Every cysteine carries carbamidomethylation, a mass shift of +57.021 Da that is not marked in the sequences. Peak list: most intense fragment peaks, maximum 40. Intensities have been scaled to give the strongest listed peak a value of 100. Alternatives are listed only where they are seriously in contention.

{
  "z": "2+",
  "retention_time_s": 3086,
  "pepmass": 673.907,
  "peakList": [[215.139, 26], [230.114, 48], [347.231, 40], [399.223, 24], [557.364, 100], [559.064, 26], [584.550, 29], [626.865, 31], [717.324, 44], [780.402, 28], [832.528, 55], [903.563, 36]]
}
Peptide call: QTTLAFKPIK[+72.0211]K
Est. probability: 65%
Alternative assignments: QTTLAFKPIKK[+72.0211] (5%)
Peak assignments (top candidate): y4 at 557.36, y6 at 832.53, b2 at 230.11, y2 at 347.23, y7 at 903.56, int(TL) at 215.14

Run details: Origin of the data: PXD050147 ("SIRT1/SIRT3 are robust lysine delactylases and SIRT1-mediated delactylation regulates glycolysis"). Organism(s): Homo sapiens. HepG2 cell lysates were digested in solution with trypsin. Peptides were enriched with pan anti-Kla or pan anti-Kac antibody beads in NETN buffer, eluted with 0.1% TFA, and analysed label-free on a Q Exactive HF. The sample: strain: HepG2; material: cells; health: hepatoblastoma; genotype: SIRT1 knockout; extract: lysine lactylation peptide enrichment (pan anti-Kla). Digest: trypsin. These are HCD spectra acquired on Q Exactive HF.